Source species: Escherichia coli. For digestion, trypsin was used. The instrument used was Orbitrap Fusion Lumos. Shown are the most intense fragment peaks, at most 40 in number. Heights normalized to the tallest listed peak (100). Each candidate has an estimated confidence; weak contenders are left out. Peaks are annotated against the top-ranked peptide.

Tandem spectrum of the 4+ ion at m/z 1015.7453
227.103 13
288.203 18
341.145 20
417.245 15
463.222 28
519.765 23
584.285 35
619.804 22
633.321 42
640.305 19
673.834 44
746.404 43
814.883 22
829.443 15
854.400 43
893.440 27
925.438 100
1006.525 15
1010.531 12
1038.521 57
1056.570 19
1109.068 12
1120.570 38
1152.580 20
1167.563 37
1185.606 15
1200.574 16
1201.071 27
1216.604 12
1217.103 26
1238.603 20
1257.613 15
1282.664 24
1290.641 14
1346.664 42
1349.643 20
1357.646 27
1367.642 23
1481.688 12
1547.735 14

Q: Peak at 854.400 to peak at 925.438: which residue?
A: Peak-to-peak difference 71.038; matches alanine (A), residue mass 71.037.

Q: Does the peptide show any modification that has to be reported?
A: Yep: oxidation on M31.

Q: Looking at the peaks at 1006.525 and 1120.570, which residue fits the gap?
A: With a residue mass of 114.043, asparagine (N) matches the gap of 114.045.

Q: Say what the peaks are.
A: 227.10 is int PE, 288.20 is y2+, 341.15 is int NPE, 417.25 is y3+, 463.22 is b9++, 519.77 is b10++, 584.29 is b11++, 619.80 is b12++, 633.32 is y5+, 640.31 is b6+, 673.83 is y11++, 746.40 is y6+, 814.88 is b15++, 829.44 is y7-CH4SO+, 854.40 is b8+, 893.44 is y7+, 925.44 is b9+, 1006.53 is y8+, 1010.53 is a10+, 1038.52 is b10+, 1056.57 is y9-CH4SO+, 1120.57 is y9+, 1167.56 is b11+, 1185.61 is y10-CH4SO+, 1200.57 is b23++, 1201.07 is b23++ M+1, 1216.60 is y22++, 1217.10 is y22++ M+1, 1238.60 is b12+, 1282.66 is y11-CH4SO+, 1346.66 is y11+, 1349.64 is b13-H2O+, 1357.65 is b26++, 1367.64 is b13+, 1481.69 is b14+, 1547.74 is y13+

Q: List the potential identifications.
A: {"RPPSSDVDAIEAENFESGGALKEISNPENLM[+15.9949]LSEELR": "secure"}

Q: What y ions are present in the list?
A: y2, y3, y5, y6, y7, y8, y9, y11, y13 and y22.